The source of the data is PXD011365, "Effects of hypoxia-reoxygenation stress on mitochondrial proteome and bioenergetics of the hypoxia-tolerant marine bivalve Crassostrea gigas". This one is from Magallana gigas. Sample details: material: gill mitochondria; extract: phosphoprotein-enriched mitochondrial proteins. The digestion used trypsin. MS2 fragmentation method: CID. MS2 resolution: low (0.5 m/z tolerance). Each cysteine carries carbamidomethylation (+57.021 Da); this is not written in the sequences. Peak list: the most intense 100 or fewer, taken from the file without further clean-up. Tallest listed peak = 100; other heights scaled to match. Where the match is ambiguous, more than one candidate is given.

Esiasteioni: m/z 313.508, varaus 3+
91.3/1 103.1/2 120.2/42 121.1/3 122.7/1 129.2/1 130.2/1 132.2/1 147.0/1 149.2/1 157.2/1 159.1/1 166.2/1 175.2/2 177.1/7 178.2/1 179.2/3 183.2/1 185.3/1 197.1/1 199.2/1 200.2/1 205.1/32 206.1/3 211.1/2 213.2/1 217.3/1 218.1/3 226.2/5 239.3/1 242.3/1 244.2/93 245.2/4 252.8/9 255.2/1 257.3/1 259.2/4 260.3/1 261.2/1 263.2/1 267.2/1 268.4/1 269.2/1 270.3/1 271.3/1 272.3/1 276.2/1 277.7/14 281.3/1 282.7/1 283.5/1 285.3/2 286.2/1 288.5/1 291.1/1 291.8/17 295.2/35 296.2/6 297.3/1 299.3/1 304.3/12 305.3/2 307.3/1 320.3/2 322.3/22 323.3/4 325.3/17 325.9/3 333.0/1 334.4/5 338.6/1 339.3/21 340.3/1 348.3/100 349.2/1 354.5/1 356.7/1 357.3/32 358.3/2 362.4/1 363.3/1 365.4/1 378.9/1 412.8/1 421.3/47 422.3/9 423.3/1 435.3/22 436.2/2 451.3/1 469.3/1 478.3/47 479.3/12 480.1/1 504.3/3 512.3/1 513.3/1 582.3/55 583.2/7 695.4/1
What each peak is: 175.2 (y1 +R) | 322.3 (y2 +F) | 435.3 (y3 +I) | 218.1 (y3(2+)) | 582.3 (y4 +F) | 291.8 (y4(2+)) | 348.3 (y5(2+) +I) | 244.2 (b2 +DQ) | 357.3 (b3 +I) | 504.3 (b4 +F) | 252.8 (b4(2+)) | 304.3 (y2-H2O) | 226.2 (b2-H2O) | 339.3 (b3-H2O or y5-H2O(2+)) | 120.2 (F immonium) | 358.3 (b3 iso1) | 436.2 (y3 iso1) | 583.2 (y4 iso1)
Rank 1: DQIFIFR
Assignment confidence: 90%
PTMs: none
Elemental formula: C45H67N11O11
Explained intensity: 60%
Backbone bonds with an ion: 5 of 6
Residues whose order the peaks leave open: D1-Q2